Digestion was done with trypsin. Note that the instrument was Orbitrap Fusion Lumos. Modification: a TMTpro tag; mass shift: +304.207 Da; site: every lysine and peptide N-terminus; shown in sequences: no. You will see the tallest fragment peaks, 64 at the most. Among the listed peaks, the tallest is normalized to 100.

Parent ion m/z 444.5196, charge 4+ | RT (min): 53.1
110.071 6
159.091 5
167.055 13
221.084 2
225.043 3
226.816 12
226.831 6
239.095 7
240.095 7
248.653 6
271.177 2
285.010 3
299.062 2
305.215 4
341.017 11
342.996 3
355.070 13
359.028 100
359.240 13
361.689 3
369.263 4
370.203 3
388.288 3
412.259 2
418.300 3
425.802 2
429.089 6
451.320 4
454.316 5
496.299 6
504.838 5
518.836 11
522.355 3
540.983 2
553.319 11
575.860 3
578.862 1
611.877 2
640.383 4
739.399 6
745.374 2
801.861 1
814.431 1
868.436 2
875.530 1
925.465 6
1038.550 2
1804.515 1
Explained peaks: 359.240 -> y3 | 496.299 -> y4 | 248.653 -> y4++ | 553.319 -> y5 | 739.399 -> y6 | 370.203 -> y6++ | 868.436 -> y7 | 925.465 -> y8 | 1038.550 -> y9 | 369.263 -> b1++ | 425.802 -> b2++ | 454.316 -> b3++ | 518.836 -> b4++ | 611.877 -> b5++ | 640.383 -> b6++ | 271.177 -> y2-NH3 | 361.689 -> y6-NH3++ | 110.071 -> immonium H | 159.091 -> immonium W | 305.215 -> intact tag
First choice: KIGEWGHAIR
Estimated confidence: 99%
Modified residues: only the fixed ones | Elemental formula: C69[13C]14H133N19[15N]4O19 | Theoretical neutral mass: 1774.0499 Da | Precursor mass error: -0.4 ppm | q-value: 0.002 | Protein match: Transglycosylase SLT domain-containing protein (Bd1220, Q6MNM6) | Protein's organism: Bdellovibrio bacteriovorus | Precursor neutral mass: 1774.049 Da | Cleavage: one end was not made by the enzyme | Residues whose order the peaks leave open: A8-R10